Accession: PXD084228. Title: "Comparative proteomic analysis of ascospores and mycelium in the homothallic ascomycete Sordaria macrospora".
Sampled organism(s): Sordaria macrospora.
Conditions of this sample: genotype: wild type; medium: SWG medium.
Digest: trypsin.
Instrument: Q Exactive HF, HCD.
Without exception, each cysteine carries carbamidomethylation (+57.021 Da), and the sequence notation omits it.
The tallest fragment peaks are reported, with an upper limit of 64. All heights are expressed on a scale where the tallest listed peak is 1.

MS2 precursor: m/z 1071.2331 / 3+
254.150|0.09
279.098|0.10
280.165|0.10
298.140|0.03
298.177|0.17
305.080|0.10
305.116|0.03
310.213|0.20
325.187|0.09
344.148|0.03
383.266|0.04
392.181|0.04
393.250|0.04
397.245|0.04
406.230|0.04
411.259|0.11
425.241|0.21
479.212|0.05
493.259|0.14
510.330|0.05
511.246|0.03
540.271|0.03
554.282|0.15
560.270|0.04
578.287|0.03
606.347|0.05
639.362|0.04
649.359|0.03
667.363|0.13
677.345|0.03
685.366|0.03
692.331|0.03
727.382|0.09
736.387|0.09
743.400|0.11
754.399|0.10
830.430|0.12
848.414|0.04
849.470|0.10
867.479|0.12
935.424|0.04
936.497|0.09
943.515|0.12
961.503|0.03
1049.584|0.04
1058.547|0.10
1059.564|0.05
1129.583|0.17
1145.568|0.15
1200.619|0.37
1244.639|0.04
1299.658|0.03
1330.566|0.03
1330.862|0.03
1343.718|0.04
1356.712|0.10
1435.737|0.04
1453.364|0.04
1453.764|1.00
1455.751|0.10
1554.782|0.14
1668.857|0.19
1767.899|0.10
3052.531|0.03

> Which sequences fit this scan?
LSPLVDELSLYDVVNTPGVAADLSHISSTAK (prob. 99%)

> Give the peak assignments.
254.15 is int PGV; 279.10 is int YD; 280.17 is b3-H2O; 298.18 is b3; 310.21 is int PLV; 325.19 is int PGVA; 383.27 is a4; 392.18 is int LYD; 393.25 is b4-H2O; 397.25 is int SPLV; 406.23 is y4; 411.26 is b4; 425.24 is int PLVD; 479.21 is int SLYD; 493.26 is y5; 510.33 is b5; 554.28 is int PLVDE; 606.35 is y6; 667.36 is int PLVDEL; 727.38 is y15^2; 736.39 is b7-H2O; 743.40 is y7; 754.40 is b7; 830.43 is y8; 849.47 is b8-H2O; 867.48 is b8; 936.50 is b9-H2O; 943.52 is y9; 1049.58 is b10-H2O; 1058.55 is y10; 1129.58 is y11; 1200.62 is y12; 1356.71 is y14; 1435.74 is y15-H2O; 1453.76 is y15; 1554.78 is y16; 1668.86 is y17; 1767.90 is y18

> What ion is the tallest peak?
m/z 1453.764, ion y15, the last 15 residues (PGVAADLSHISSTAK), charge 1+.

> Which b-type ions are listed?
b3, b4, b5, b7 and b8.